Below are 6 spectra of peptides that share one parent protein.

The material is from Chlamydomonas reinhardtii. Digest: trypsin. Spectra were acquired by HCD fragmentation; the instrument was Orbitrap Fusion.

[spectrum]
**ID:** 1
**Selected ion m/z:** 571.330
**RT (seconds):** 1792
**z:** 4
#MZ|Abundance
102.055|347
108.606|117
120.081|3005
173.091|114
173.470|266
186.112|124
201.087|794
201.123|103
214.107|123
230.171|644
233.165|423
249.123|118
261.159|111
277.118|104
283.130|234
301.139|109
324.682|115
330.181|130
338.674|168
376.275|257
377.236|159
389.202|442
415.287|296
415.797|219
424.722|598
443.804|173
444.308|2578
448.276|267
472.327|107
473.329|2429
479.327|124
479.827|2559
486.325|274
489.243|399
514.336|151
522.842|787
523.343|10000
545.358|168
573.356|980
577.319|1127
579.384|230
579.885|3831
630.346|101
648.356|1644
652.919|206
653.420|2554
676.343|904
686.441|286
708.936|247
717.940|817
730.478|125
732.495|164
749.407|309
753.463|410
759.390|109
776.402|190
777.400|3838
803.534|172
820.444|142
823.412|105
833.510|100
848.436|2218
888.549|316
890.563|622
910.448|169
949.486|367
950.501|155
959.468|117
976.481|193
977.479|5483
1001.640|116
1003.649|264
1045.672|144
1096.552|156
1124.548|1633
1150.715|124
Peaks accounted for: 376.275: y1, 473.329: y2, 415.797: y3^2, 444.308: y4^2, 479.827: y5^2, 1045.672: y6, 523.343: y6^2, 579.885: y7^2, 653.420: y8^2, 717.940: y9^2, 753.463: y10^2, 377.236: b1, 448.276: b2, 577.319: b3, 648.356: b4, 777.400: b5, 848.436: b6, 977.479: b7, 1124.548: b8, 514.336: y6-H2O^2, 708.936: y9-H2O^2, 630.346: b4-H2O, 759.390: b5-H2O, 959.468: b7-H2O, 749.407: a5, 820.444: a6, 949.486: a7, 1096.552: a8, 173.091: internal AE-CO, 201.087: internal AE, 201.123: internal IS, 233.165: internal FI-CO, 249.123: internal EF-CO, 261.159: internal FI, 277.118: internal EF, 415.287: internal GK[+229.1629], 486.325: internal AGK[+229.1629], 573.356: internal SAGK[+229.1629], 102.055: imm E, 120.081: imm F, 230.171: whole tag
ID: [+229.1629]-FAEAEAEFISAGK[+229.1629]PK[+229.1629] (prob. 0.99)

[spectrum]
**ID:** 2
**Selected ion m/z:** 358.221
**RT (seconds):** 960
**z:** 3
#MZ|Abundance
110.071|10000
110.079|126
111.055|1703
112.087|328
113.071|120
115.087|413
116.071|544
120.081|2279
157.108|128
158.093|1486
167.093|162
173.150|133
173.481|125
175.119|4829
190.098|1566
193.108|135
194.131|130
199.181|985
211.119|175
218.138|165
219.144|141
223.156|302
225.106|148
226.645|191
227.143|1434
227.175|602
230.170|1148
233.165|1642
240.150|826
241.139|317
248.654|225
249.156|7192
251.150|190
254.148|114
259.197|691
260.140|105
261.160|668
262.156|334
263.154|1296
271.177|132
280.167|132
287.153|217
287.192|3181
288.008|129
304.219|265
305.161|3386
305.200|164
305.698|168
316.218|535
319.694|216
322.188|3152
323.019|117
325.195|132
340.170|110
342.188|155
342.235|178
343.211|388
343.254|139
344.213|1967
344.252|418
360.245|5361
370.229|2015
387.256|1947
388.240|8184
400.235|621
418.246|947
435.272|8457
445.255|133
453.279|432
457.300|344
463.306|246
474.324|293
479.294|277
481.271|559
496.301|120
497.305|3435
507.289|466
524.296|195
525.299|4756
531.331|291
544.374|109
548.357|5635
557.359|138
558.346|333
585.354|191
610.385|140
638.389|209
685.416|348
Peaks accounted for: 175.119: y1, 322.188: y2, 435.272: y3, 218.138: y3^2, 548.357: y4, 685.416: y5, 343.211: y5^2, 287.192: b1, 388.240: b2, 525.299: b3, 263.154: b3^2, 638.389: b4, 319.694: b4^2, 157.108: y1-H2O, 158.093: y1-NH3, 305.161: y2-NH3, 418.246: y3-NH3, 531.331: y4-NH3, 370.229: b2-H2O, 507.289: b3-H2O, 254.148: b3-H2O^2, 259.197: a1, 360.245: a2, 497.305: a3, 610.385: a4, 199.181: internal LL-CO, 223.156: internal HL-CO, 227.175: internal LL, 233.165: internal LF-CO, 251.150: internal HL, 261.160: internal LF, 110.071: imm H, 112.087: imm R-NH3, 120.081: imm F, 230.170: whole tag
ID: [+229.1629]-GTHLLFR (prob. 0.99)

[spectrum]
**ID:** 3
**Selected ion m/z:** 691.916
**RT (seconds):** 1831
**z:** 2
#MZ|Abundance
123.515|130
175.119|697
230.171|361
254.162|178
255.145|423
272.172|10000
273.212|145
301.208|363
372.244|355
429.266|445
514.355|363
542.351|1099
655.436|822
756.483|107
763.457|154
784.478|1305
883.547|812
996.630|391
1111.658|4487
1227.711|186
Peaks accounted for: 175.119: y1, 272.172: y2, 301.208: b1, 372.244: b2, 429.266: b3, 542.351: b4, 655.436: b5, 784.478: b6, 883.547: b7, 996.630: b8, 1111.658: b9, 254.162: y2-H2O, 255.145: y2-NH3, 273.212: a1, 514.355: a4, 756.483: a6, 230.171: whole tag
ID: [+229.1629]-AAGIIEVLDPR (prob. 0.99)

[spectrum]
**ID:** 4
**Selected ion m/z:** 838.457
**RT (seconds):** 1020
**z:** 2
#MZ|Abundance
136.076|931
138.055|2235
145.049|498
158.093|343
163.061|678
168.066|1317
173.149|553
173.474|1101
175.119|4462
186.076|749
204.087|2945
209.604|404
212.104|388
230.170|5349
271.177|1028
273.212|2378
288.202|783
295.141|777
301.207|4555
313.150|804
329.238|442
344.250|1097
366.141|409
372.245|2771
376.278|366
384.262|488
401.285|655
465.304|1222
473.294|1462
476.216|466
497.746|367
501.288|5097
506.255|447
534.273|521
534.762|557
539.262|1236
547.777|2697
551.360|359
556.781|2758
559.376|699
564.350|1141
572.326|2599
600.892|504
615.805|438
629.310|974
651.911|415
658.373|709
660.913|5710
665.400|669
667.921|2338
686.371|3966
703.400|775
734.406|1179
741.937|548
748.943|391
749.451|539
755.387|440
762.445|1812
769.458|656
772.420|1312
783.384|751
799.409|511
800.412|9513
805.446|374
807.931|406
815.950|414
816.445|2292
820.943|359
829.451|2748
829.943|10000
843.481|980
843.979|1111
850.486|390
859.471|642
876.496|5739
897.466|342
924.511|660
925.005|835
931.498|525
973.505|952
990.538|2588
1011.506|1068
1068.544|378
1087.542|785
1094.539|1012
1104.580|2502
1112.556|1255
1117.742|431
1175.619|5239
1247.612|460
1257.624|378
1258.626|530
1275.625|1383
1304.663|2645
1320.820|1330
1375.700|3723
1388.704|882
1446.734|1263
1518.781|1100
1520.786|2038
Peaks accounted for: 175.119: y1, 288.202: y2, 401.285: y3, 564.350: y4, 665.400: y5, 876.496: y7, 990.538: y8, 1104.580: y9, 1175.619: y10, 1304.663: y11, 1375.700: y12, 301.207: b1, 372.245: b2, 501.288: b3, 572.326: b4, 686.371: b5, 800.412: b6, 897.466: b7, 1011.506: b8, 1112.556: b9, 1275.625: b10, 1388.704: b11, 158.093: y1-NH3, 271.177: y2-NH3, 384.262: y3-NH3, 859.471: y7-NH3, 973.505: y8-NH3, 783.384: b6-NH3, 1094.539: b9-H2O, 273.212: a1, 344.250: a2, 473.294: a3, 658.373: a5, 772.420: a6, 829.451: parent-H2O^2, 829.943: parent-NH3^2, 212.104: internal NP, 295.141: internal PNT-H2O, 313.150: internal PNT, 476.216: internal PNTY, 136.076: imm Y, 230.170: whole tag
ID: [+229.1629]-AAEANNPNTYIIR (prob. 0.99)

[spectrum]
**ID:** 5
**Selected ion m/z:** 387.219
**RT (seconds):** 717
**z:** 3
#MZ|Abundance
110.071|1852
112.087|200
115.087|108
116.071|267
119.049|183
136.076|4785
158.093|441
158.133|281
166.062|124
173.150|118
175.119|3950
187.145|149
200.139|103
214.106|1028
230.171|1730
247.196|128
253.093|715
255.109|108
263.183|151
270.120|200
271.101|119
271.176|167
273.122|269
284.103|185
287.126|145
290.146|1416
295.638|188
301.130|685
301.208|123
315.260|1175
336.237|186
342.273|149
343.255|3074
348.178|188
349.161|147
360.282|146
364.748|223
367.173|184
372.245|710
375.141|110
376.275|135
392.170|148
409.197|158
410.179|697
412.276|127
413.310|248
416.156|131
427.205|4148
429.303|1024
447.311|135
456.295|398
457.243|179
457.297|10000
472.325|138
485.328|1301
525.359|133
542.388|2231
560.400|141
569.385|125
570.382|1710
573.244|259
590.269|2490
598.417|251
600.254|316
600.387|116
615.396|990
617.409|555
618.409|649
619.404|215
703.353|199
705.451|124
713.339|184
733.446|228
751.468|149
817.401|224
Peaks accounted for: 175.119: y1, 290.146: y2, 427.205: y3, 214.106: y3^2, 590.269: y4, 295.638: y4^2, 703.353: y5, 817.401: y6, 409.197: y6^2, 343.255: b1, 457.297: b2, 570.382: b3, 733.446: b4, 158.093: y1-NH3, 273.122: y2-NH3, 410.179: y3-NH3, 573.244: y4-NH3, 287.126: y4-NH3^2, 315.260: a1, 429.303: a2, 542.388: a3, 705.451: a4, 253.093: internal HD, 301.130: internal YH, 416.156: internal YHD, 110.071: imm H, 112.087: imm R-NH3, 136.076: imm Y, 230.171: whole tag
ID: [+229.1629]-INIYHDR (prob. 0.99)

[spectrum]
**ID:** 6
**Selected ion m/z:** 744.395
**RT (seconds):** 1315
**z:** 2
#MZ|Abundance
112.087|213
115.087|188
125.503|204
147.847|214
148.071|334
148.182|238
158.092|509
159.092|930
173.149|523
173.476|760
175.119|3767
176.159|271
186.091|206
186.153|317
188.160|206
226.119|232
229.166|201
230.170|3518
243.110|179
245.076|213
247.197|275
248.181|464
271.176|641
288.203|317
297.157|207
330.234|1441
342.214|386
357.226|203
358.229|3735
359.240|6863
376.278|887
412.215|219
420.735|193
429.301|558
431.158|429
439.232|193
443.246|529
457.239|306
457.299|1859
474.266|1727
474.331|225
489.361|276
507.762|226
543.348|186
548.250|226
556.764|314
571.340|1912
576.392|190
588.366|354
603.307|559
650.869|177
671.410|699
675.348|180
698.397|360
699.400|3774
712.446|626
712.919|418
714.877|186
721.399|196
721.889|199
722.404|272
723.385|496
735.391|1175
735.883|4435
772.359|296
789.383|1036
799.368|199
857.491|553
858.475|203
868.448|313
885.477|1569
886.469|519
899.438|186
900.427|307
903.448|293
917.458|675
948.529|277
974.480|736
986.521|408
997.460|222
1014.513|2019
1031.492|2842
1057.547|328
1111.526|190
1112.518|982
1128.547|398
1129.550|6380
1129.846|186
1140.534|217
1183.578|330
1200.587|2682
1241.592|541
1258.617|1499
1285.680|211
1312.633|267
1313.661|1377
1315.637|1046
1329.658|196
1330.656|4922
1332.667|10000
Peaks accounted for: 175.119: y1, 288.203: y2, 359.240: y3, 474.266: y4, 603.307: y5, 789.383: y6, 917.458: y7, 1031.492: y8, 358.229: b1, 457.299: b2, 571.340: b3, 699.400: b4, 885.477: b5, 1014.513: b6, 1129.550: b7, 1200.587: b8, 1313.661: b9, 158.092: y1-NH3, 271.176: y2-NH3, 342.214: y3-NH3, 457.239: y4-NH3, 772.359: y6-NH3, 899.438: y7-H2O, 900.427: y7-NH3, 868.448: b5-NH3, 1111.526: b7-H2O, 1112.518: b7-NH3, 330.234: a1, 429.301: a2, 543.348: a3, 986.521: a6, 1285.680: a9, 735.391: parent-H2O^2, 735.883: parent-NH3^2, 243.110: internal NQ, 245.076: internal ED, 431.158: internal WED, 112.087: imm R-NH3, 159.092: imm W, 230.170: whole tag
ID: [+229.1629]-QVNQWEDALR (prob. 0.99)

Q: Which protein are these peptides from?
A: Intraflagellar transport protein 172 (IFT172, Q5DM57).